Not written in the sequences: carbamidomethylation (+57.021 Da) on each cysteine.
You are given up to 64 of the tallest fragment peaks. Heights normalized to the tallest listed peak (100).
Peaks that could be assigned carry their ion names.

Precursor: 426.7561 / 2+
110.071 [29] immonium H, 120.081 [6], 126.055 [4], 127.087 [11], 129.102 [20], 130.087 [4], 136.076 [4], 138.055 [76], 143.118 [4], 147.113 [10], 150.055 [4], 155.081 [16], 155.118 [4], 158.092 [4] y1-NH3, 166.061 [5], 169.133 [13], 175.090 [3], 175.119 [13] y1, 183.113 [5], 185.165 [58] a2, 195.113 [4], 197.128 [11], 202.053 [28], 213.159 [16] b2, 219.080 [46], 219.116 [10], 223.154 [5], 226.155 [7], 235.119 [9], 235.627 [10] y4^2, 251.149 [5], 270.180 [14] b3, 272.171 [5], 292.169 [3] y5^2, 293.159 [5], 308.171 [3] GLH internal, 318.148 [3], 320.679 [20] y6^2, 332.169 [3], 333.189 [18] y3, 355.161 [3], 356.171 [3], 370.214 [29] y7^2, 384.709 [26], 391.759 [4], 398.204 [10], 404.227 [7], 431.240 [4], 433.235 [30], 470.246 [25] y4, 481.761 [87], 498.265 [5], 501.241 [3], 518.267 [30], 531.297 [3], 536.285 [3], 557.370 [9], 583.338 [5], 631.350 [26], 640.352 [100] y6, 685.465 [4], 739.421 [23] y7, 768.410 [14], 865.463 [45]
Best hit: IVGLHGTR (prob. 0.99)
Calculated mass: 851.4977 Da | Measured neutral mass: 851.498 Da | Specificity: one end was not made by the enzyme

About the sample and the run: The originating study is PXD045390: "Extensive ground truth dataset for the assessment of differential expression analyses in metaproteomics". FASP (pure cultures, matrix 1) or S-Trap (matrices 2, 3) lysis and tryptic digestion, C18 desalting; peptides mixed at defined ratios; 1 µg on 75 cm C18 nanoLC, 140 min gradient, Orbitrap Exploris 480 DDA top15. Peptides were produced with trypsin as the protease. The fragmentation method was HCD, and the measurements were made on Orbitrap Exploris 480.